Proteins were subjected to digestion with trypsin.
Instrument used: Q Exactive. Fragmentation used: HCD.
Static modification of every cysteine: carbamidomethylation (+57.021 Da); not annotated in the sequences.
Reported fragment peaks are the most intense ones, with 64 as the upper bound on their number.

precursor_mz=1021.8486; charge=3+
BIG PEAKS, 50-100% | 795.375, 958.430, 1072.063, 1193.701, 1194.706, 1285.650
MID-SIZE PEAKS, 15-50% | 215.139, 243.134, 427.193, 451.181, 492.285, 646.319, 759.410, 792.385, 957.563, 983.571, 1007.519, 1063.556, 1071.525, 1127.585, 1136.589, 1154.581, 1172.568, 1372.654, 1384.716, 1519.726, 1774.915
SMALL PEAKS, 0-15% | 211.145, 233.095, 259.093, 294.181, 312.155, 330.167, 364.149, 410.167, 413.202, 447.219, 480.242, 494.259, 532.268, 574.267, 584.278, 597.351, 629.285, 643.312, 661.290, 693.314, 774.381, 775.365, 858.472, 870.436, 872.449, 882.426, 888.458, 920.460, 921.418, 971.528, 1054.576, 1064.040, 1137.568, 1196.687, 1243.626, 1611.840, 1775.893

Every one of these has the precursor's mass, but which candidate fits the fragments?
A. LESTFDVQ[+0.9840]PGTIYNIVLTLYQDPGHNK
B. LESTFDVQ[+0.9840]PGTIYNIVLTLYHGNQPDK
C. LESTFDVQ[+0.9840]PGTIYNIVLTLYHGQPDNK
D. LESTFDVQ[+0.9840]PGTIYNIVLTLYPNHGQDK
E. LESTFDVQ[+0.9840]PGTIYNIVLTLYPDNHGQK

LESTFDVQ[+0.9840]PGTIYNIVLTLYPNHGQDK, candidate D.

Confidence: high
Peaks accounted for: {"447.219": "y4", "584.278": "y5", "795.375": "y7", "958.430": "y8", "1071.525": "y9", "1172.568": "y10", "1285.650": "y11", "1384.716": "y12", "1611.840": "y14", "1774.915": "y15", "1072.063": "y19^2+", "1136.589": "y20^2+", "1243.626": "y22^2+", "243.134": "b2", "330.167": "b3", "693.314": "b6", "792.385": "b7", "921.418": "b8", "1154.581": "y10-H2O", "1063.556": "y19-NH3^2+", "1127.585": "y20-H2O^2+", "312.155": "b3-H2O", "413.202": "b4-H2O", "774.381": "b7-H2O", "215.139": "a2", "364.149": "TFD internal", "451.181": "STFD internal", "646.319": "PGTIYN internal"}